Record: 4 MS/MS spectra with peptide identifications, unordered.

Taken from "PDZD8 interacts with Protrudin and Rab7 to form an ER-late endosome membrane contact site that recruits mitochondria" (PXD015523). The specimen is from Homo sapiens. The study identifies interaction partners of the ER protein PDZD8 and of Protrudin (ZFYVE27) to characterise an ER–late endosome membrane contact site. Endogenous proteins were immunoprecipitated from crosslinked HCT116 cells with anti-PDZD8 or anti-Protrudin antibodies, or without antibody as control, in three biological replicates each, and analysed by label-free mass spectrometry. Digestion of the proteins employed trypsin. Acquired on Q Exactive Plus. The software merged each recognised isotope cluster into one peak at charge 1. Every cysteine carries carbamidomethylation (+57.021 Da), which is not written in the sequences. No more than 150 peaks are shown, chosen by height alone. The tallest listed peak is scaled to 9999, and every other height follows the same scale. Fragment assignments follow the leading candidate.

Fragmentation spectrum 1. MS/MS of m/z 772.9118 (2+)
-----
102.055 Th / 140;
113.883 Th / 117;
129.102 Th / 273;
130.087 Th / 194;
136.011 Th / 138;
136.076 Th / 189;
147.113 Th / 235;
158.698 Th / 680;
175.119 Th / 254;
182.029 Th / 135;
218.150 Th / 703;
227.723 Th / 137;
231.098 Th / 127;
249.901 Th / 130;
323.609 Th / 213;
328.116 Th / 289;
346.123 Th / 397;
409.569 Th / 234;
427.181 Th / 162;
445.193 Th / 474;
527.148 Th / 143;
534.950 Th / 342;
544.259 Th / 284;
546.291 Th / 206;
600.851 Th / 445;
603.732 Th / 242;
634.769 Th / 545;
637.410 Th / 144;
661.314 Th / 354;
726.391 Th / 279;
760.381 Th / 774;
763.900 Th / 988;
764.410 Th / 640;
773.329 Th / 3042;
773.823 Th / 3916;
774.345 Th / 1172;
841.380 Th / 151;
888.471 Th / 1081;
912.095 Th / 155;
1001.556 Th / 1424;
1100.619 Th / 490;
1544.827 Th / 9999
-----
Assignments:
147.113  y1
218.150  y2
546.291  y5
661.314  y6
760.381  y7
888.471  y8
1001.556  y9
1100.619  y10
231.098  b2
346.123  b3
445.193  b4
544.259  b5
129.102  y1-H2O
130.087  y1-NH3
328.116  b3-H2O
427.181  b4-H2O
102.055  a1
763.900  parent-H2O 2+
Suggested sequence: ETDVVLKVDAQEAK
Estimated probability: 99%
Theoretical neutral mass: 1543.8094 Da
Share of listed intensity explained: 27%
Protein match: A-kinase anchor protein 12 (AKAP12, Q02952)

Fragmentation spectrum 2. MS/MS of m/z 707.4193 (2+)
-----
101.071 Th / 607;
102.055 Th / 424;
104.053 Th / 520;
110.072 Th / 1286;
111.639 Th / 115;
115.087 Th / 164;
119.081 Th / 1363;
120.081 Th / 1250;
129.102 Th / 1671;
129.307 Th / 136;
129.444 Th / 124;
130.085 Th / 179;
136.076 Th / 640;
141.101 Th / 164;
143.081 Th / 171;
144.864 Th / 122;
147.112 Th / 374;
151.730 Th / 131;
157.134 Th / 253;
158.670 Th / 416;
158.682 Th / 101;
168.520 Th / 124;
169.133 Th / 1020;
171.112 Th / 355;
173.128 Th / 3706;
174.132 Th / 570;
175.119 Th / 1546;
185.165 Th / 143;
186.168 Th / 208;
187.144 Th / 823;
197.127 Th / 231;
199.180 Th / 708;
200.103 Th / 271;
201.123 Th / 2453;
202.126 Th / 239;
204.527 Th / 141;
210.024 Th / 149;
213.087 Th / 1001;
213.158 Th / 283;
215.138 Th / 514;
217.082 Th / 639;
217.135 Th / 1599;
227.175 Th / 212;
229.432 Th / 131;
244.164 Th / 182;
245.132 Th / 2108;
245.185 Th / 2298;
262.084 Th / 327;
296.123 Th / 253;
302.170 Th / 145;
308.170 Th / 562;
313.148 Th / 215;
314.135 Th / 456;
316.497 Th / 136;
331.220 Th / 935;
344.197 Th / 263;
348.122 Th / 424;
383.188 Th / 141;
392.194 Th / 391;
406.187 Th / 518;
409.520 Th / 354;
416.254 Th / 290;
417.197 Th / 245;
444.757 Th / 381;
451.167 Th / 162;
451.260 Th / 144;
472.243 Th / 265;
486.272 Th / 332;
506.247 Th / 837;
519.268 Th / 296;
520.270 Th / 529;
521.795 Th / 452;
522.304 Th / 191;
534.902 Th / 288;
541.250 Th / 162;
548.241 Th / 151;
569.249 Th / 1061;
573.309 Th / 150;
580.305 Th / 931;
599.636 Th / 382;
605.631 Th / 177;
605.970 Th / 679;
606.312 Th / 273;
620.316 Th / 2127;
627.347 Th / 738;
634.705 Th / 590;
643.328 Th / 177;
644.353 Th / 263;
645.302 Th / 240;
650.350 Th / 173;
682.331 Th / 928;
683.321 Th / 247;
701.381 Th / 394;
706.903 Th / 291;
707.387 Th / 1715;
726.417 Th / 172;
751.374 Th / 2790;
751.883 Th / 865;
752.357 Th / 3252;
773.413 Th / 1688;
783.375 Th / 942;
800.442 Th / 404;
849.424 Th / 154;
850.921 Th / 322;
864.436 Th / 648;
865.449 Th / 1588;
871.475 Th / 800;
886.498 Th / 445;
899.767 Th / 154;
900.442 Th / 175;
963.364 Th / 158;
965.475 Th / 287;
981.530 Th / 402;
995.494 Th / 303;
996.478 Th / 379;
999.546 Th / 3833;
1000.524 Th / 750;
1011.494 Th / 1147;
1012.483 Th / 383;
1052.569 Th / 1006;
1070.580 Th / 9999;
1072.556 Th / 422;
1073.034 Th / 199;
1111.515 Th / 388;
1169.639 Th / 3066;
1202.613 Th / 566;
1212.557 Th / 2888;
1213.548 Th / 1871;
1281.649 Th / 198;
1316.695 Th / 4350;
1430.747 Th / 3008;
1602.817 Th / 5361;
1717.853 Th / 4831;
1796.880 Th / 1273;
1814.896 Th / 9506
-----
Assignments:
245.185  y2
143.081  b2
701.381  b7
800.442  b8
871.475  b9
999.546  b10
1070.580  b11
1169.639  b12
227.175  y2-H2O
313.148  b4-H2O
981.530  b10-H2O
1052.569  b11-H2O
115.087  a2
101.071  imm Q
102.055  imm E
Suggested sequence: AASTIKEVAQAVLL
Estimated probability: 90%
Theoretical neutral mass: 1412.8239 Da
Share of listed intensity explained: 19%
Protein match: Serine palmitoyltransferase 1 (SPTLC1, O15269)

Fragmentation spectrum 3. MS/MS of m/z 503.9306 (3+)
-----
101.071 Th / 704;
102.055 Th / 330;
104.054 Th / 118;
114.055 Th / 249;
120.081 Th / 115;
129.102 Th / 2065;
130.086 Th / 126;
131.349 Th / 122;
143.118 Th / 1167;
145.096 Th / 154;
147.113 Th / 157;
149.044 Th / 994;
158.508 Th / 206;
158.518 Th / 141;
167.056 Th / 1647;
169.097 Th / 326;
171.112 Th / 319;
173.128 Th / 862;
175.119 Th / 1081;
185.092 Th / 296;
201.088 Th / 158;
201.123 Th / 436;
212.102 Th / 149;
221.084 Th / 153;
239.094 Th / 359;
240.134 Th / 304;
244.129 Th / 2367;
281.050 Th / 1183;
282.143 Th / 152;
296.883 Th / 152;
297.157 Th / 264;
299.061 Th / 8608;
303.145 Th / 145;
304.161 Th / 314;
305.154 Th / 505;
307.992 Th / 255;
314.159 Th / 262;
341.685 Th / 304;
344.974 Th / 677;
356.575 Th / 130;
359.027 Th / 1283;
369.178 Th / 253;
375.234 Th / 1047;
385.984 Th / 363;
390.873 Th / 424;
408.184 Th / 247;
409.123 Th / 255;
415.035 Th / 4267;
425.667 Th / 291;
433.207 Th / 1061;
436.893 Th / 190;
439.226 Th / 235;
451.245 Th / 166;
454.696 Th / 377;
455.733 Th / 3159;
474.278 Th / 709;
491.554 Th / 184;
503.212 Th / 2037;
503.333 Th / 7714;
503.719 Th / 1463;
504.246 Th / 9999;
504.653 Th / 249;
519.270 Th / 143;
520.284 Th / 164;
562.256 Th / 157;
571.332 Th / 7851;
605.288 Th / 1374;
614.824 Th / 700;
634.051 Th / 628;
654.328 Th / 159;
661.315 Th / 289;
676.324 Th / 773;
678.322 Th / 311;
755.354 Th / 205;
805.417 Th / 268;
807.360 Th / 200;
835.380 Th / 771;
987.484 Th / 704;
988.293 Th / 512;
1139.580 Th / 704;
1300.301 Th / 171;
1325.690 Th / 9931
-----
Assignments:
175.119  y1
474.278  y5
571.332  y6
451.245  y9 2+
614.824  y12 2+
1325.690  y13
114.055  b1
185.092  b2
282.143  b3
341.685  y7-NH3 2+
1139.580  y11-H2O
212.102  int PGG
240.134  int APA
297.157  int PAQ
101.071  imm Q
Suggested sequence: [+42.0106]-AAPAQQTTQPGGGKR
Estimated probability: 99%
Theoretical neutral mass: 1508.7696 Da
Share of listed intensity explained: 26%
Protein match: THUMP domain-containing protein 1 (THUMPD1, Q9NXG2)

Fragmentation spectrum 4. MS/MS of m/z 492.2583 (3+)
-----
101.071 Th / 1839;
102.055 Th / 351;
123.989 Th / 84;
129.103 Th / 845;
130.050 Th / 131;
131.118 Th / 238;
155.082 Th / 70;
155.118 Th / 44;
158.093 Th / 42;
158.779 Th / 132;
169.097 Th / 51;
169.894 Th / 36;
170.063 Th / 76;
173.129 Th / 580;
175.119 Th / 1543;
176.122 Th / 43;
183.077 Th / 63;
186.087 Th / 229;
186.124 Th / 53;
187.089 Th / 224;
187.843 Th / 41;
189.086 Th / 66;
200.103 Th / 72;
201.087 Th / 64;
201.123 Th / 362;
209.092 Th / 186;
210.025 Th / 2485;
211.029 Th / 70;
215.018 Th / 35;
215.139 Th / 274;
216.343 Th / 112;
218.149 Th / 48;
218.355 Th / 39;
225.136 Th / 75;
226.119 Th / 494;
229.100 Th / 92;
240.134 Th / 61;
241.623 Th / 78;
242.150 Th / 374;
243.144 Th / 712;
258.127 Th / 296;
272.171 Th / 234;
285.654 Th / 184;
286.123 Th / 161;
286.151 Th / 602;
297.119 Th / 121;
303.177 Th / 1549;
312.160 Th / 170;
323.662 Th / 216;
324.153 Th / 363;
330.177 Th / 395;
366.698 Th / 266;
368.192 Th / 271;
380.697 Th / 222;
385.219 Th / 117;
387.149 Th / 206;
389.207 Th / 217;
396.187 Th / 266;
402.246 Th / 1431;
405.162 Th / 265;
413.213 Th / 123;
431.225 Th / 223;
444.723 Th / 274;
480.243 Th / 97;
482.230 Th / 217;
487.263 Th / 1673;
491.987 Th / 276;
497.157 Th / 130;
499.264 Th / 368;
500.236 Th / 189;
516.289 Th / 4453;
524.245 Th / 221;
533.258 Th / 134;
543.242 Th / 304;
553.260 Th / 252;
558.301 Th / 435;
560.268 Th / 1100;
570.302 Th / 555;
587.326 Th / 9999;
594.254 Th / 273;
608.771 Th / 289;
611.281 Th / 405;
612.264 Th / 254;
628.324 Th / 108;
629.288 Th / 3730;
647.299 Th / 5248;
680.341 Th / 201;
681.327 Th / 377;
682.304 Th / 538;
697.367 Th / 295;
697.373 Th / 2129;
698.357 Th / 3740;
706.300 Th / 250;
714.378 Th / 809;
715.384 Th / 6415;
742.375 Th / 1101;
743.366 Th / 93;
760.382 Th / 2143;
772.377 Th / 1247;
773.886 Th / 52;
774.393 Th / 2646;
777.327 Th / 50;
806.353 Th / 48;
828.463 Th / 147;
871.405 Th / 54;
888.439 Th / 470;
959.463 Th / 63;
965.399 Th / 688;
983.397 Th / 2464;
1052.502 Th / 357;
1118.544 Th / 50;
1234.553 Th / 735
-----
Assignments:
175.119  y1
303.177  y2
402.246  y3
516.289  y4
587.326  y5
715.384  y6
828.463  y7
243.144  b2
330.177  b3
431.225  b4
560.268  b5
647.299  b6
324.153  b6 2+
760.382  b7
380.697  b7 2+
888.439  b8
444.723  b8 2+
480.243  b9 2+
158.093  y1-NH3
286.151  y2-NH3
385.219  y3-NH3
499.264  y4-NH3
570.302  y5-NH3
285.654  y5-NH3 2+
698.357  y6-NH3
225.136  b2-H2O
226.119  b2-NH3
413.213  b4-H2O
543.242  b5-NH3
629.288  b6-H2O
742.375  b7-H2O
173.129  int SL-CO
186.087  int AN
189.086  int ST
200.103  int QA
201.123  int SL
242.150  int LQ
405.162  int STES
101.071  imm Q
102.055  imm E
176.122  y1 isotope
Suggested sequence: NKSTESLQANVQR
Estimated probability: 99%
Theoretical neutral mass: 1473.7536 Da
Share of listed intensity explained: 67%
Protein match: Large ribosomal subunit protein eL13 (RPL13, P26373)